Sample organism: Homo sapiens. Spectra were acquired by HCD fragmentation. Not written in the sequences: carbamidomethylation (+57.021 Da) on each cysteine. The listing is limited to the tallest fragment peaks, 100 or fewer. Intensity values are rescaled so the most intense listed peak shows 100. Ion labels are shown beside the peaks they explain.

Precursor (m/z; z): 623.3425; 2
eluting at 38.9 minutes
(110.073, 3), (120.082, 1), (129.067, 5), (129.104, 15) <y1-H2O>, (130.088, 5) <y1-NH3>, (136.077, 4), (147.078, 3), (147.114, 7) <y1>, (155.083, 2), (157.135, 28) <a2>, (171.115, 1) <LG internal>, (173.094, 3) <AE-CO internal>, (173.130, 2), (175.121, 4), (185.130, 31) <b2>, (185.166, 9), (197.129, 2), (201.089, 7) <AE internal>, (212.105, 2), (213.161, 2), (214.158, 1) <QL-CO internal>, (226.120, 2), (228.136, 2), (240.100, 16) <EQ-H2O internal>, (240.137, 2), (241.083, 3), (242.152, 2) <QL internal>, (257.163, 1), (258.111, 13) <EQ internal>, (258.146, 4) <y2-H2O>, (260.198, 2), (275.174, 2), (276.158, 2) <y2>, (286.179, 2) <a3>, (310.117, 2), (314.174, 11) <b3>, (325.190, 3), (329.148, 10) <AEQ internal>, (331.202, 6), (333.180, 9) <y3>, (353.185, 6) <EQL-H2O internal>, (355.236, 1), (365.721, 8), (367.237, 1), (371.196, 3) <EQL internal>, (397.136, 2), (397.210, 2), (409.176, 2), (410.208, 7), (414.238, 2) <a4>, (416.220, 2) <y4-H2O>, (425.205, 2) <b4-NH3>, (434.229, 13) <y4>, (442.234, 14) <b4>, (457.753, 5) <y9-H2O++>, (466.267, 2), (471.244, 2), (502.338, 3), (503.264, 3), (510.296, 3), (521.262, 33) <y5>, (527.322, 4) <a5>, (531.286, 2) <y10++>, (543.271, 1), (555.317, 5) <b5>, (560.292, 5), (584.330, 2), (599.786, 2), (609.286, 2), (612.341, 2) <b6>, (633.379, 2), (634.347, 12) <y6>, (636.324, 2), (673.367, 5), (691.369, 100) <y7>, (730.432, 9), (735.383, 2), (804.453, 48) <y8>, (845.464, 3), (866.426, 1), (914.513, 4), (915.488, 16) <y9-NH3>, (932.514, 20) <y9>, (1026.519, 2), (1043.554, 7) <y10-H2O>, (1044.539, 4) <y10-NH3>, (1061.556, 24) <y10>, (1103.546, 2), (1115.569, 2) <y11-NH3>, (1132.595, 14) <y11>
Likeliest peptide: LAEQLGLSTGEK, 99%
Calculated mass: 1244.6612 Da
Matched intensity: 78%
Protein: Eukaryotic translation initiation factor 3 subunit G (EIF3G, O75821)
Species: Homo sapiens
Observed mass: 1244.670 Da
Residues the ladder does not order: none